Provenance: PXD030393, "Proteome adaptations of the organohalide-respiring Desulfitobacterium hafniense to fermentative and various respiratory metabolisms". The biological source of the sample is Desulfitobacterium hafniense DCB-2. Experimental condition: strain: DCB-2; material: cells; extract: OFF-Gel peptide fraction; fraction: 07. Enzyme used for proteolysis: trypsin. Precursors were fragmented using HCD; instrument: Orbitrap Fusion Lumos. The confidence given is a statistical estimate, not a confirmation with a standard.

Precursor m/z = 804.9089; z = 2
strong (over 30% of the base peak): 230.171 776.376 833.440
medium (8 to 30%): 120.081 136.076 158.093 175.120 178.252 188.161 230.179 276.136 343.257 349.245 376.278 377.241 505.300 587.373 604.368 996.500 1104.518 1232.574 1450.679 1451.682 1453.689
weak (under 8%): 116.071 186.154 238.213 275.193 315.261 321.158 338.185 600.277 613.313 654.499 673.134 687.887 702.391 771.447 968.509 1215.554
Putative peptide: (tmt)-FQVNDYFQYR, probability 99%
Formula: C73[13C]4H106N17[15N]O20; Theoretical neutral mass: 1607.7935 Da; Precursor error: +6.0 ppm; Bonds covered: 7 of 9; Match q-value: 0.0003; From protein: 2-succinyl-5-enolpyruvyl-6-hydroxy-3-cyclohexene-1-carboxylate synthase (menD, B8FTY8); Location: 300-309; Organism: Desulfitobacterium hafniense; Order not fixed by the main ion series: N4-D5, F7-Q8
Explained peaks: y1 at 175.12; y2 at 338.19; y4 at 613.31; y5 at 776.38; y8 at 1104.52; y9 at 1232.57; b1 at 377.24; b2 at 505.30; b3 at 604.37; b5 at 833.44; b6 at 996.50; y1-NH3 at 158.09; y2-NH3 at 321.16; y9-NH3 at 1215.55; a1 at 349.25; a6 at 968.51; int FQ at 276.14; immonium F at 120.08; immonium Y at 136.08; tag ion at 230.17